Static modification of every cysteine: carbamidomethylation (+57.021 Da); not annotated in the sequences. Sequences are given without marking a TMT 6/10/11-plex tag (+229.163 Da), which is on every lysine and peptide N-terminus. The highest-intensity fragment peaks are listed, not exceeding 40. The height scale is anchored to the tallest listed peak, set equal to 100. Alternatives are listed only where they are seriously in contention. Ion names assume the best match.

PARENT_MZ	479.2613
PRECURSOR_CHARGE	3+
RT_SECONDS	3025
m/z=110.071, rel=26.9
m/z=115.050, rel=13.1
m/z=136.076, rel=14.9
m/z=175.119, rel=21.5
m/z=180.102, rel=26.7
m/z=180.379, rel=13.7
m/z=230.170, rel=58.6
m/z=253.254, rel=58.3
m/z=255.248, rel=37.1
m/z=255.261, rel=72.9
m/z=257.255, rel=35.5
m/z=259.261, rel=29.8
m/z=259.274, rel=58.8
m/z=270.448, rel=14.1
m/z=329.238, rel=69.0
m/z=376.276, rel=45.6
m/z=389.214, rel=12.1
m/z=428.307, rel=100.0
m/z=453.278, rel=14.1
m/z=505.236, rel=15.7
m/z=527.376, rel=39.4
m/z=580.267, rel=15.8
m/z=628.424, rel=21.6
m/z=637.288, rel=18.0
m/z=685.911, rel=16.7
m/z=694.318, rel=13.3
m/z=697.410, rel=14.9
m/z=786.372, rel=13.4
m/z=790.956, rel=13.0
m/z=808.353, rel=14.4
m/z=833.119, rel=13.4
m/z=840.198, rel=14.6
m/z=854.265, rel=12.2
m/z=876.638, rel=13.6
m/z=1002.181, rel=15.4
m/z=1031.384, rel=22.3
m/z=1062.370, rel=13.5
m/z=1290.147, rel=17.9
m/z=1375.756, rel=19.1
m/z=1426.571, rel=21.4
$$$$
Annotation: y1 = 175.12 | tag ion = 230.17 | b1 = 329.24 | b2 = 428.31 | y5-18 = 505.24 | b3 = 527.38 | y6 = 580.27 | b4 = 628.42 | y7 = 637.29 | y8 = 694.32 | y10 = 808.35
Sequence: VVVTGGGGGSSSSR
Reliability: 99%
PTMs: only the fixed ones
Calculated monoisotopic mass: 1434.7630 Da
Mass error: -0.6 ppm
Bonds covered: 8 of 13
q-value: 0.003
Precursor neutral mass: 1434.762 Da

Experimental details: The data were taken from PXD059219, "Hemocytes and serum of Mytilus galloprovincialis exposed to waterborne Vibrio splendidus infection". The biological material was derived from Mytilus galloprovincialis. Mediterranean mussels were challenged with waterborne Vibrio splendidus for 24 hours and hemolymph proteomes were compared with unchallenged controls. Hemocytes and serum were analysed separately, each as a TMT 10-plex of 5 control and 5 infected pools, fractionated into 8 high-pH fractions. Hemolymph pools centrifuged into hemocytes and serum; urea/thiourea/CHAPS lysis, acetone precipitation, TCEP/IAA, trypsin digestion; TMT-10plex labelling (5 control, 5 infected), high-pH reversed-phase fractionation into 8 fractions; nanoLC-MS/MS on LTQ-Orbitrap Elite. Recorded for this sample: run type: fraction series; material: hemocytes; tmt mix: 5 control and 5 Vibrio splendidus infected pools; fraction: high pH fraction 5. The proteins had been digested by trypsin. Instrument for these spectra: LTQ Orbitrap Elite.